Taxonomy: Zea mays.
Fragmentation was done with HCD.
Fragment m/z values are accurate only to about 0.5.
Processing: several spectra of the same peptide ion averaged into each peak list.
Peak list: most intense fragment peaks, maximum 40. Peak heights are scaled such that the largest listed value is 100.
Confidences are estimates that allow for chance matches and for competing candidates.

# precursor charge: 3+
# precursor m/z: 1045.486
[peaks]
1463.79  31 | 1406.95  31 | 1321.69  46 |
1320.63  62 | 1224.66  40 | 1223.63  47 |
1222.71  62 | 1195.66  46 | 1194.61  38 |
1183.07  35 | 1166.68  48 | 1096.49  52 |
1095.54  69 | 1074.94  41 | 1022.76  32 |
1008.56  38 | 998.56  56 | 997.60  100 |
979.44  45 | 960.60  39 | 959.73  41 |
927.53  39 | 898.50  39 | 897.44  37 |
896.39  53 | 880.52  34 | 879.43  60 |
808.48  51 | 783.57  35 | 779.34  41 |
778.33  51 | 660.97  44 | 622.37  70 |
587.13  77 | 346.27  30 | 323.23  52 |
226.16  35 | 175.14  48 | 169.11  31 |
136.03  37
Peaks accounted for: [(175.14, "y1 +R"), (622.37, "y5"), (808.48, "y7 +GE"), (879.43, "y8 +A"), (1008.56, "y9 +E"), (1095.54, "y10 +S"), (1223.63, "y11 +Q"), (1320.63, "y12 +P"), (783.57, "b7"), (997.60, "b9 +IT"), (1222.71, "b12 +PAG"), (1463.79, "b15 +PSG"), (880.52, "y8 iso1"), (998.56, "b9 iso1"), (1096.49, "y10 iso1"), (1224.66, "y11 iso1"), (1321.69, "y12 iso1")]
Shortlist: {"TDVDRPVITPAGPSGPSS[Phospho]PQSEAGESNVFR": 0.80, "TDVDRPVITPAGPSGPS[Phospho]SPQSEAGESNVFR": 0.15}